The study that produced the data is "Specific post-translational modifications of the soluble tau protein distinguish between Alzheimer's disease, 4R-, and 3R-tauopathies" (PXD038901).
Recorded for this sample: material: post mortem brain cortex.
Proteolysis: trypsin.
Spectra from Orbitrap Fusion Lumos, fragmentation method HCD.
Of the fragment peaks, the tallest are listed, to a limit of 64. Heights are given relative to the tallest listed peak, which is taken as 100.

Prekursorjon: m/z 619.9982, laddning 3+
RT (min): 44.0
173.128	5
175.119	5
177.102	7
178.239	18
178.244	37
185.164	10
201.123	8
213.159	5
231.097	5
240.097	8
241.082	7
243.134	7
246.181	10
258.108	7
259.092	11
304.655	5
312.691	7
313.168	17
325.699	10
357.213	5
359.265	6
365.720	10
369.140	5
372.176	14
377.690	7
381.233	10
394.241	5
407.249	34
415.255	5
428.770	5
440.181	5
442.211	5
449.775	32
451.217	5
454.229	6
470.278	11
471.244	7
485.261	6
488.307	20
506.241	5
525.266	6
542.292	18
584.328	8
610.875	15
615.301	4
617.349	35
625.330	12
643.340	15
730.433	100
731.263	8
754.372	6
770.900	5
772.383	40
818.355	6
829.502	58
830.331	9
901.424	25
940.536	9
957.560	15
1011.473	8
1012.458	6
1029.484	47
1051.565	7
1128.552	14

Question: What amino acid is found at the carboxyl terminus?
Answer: Residue: lysine (K).

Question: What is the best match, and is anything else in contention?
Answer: KDINATEEQVLEEIVK
Probability correct: 99%

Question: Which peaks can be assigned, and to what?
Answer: y2 (246.181), y3 (359.265), y4 (488.307), y5 (617.349), y6 (730.433), y6^2+ (365.720), y7 (829.502), y7^2+ (415.255), y8 (957.560), b3 (357.213), b5 (542.292), b6 (643.340), b7 (772.383), b8 (901.424), b8^2+ (451.217), b9 (1029.484), b10 (1128.552), y8-17 (940.536), y8-18^2+ (470.278), b4-17 (454.229), b5-17 (525.266), b6-18 (625.330), b6-18^2+ (313.168), b7-18 (754.372), b7-18^2+ (377.690), b8-18^2+ (442.211), b9-18 (1011.473), b9-17 (1012.458), b9-18^2+ (506.241), internal-VL-28 (185.164), internal-VL (213.159), internal-TE (231.097), internal-EQ-18 (240.097), internal-EE-18 (241.082), internal-LE (243.134), internal-EQ (258.108), internal-EE (259.092), internal-LEE (372.176), internal-VLEE (471.244), internal-LEEI (485.261)

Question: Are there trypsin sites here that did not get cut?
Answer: Yes, 1; the enzyme did not cut after K1.